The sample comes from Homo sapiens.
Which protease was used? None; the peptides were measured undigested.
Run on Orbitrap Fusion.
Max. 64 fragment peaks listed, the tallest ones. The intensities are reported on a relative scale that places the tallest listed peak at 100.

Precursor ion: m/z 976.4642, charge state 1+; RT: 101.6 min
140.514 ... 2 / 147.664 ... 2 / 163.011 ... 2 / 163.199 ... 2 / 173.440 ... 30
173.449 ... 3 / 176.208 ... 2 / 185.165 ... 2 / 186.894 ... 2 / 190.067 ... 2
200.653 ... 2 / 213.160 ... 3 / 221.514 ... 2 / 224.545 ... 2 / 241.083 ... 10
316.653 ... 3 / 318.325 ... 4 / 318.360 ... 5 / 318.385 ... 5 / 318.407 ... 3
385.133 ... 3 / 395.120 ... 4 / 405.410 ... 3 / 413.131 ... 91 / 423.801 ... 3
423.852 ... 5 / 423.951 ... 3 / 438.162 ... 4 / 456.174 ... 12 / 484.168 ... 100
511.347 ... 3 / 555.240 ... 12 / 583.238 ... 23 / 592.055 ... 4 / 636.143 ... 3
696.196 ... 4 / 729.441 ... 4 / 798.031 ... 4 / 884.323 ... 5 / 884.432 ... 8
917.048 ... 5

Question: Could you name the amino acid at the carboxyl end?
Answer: Y, that is, tyrosine.

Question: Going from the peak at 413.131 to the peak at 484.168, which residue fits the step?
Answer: Gap 71.037: alanine (A), residue mass 71.037.

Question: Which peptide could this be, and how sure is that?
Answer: (pyro)-QEDGAVLVY
Estimated confidence: 0.95

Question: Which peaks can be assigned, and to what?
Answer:
- 185.17: int. VL-CO
- 213.16: int. VL
- 241.08: b2
- 385.13: a4
- 395.12: b4-H2O
- 413.13: b4
- 456.17: a5
- 484.17: b5
- 555.24: a6
- 583.24: b6